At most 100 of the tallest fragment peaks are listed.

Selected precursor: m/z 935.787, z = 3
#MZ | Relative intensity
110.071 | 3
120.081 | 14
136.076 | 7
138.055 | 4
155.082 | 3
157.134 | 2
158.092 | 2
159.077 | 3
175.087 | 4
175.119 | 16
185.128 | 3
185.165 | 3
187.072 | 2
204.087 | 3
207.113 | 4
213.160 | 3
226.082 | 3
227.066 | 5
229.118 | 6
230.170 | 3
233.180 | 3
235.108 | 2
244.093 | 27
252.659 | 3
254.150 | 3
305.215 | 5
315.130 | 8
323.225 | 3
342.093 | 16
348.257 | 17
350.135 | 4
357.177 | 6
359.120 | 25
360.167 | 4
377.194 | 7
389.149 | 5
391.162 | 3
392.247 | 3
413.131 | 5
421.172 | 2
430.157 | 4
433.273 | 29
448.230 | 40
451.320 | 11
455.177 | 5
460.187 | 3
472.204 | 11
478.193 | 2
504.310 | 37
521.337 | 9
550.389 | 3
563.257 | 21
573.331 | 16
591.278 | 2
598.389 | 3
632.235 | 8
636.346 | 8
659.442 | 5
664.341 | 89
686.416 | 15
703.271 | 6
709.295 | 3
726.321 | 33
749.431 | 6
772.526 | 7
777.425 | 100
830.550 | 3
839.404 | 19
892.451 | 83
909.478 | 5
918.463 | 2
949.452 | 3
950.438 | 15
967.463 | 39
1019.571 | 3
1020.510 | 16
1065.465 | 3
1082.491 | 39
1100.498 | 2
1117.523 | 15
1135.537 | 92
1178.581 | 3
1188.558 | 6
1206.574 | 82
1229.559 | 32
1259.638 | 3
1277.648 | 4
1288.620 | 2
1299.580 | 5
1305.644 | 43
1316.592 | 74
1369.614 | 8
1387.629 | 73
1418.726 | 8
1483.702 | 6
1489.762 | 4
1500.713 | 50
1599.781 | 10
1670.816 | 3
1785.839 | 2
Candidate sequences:
* (tmtpro)-QAC(cam)LDQDAVIASFDQLYDAW(ox)R: 0.90
Chemical formula: C117[13C]7H186N30[15N]2O40S
Matched intensity: 87%
From protein: Hyaluronan and proteoglycan link protein 1 (Hapln1, P03994)
Position in protein: 179-199
Protein's organism: Rattus norvegicus
Observed mass: 2804.339 Da
Residues whose order the peaks leave open: none
Annotation: 175.119 y1 | 377.194 y2 | 448.230 y3 | 563.257 y4 | 726.321 y5 | 839.404 y6 | 967.463 y7 | 1082.491 y8 | 1229.559 y9 | 1316.592 y10 | 1387.629 y11 | 1500.713 y12 | 1599.781 y13 | 1670.816 y14 | 1785.839 y15 | 433.273 b1 | 504.310 b2 | 664.341 b3 | 777.425 b4 | 892.451 b5 | 1020.510 b6 | 1135.537 b7 | 1206.574 b8 | 1305.644 b9 | 1418.726 b10 | 1489.762 b11 | 158.092 y1-NH3 | 360.167 y2-NH3 | 709.295 y5-NH3 | 949.452 y7-H2O | 950.438 y7-NH3 | 1065.465 y8-NH3 | 1369.614 y11-H2O | 1117.523 b7-H2O | 1188.558 b8-H2O | 1288.620 b9-NH3 | 636.346 a3 | 749.431 a4 | 1178.581 a8 | 1277.648 a9 | 157.134 int(IA-CO) | 159.077 int(AS) | 185.128 int(IA) | 185.165 int(VI-CO) | 187.072 int(DA) | 207.113 int(SF-CO) | 213.160 int(VI) | 229.118 int(LD) | 235.108 int(SF) | 244.093 int(DQ) | 315.130 int(QDA) | 350.135 int(SFD) | 357.177 int(LDQ) | 359.120 int(DQD) | 389.149 int(C(cam)LD) | 391.162 int(FDQ) | 421.172 int(ASFD) | 430.157 int(DQDA) | 460.187 int(AC(cam)LD) | 472.204 int(LDQD) | 478.193 int(SFDQ) | 120.081 immonium F | 136.076 immonium Y | 305.215 cleaved tag

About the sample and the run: Taxonomy: Rattus norvegicus. Recorded for this sample: material: hippocampus; time: young adult (8 weeks old at start); tmt mix: ethanol gavage and water gavage rats; fraction: 22. The protein sample was treated with trypsin for digestion. Spectra were acquired on Q Exactive HF.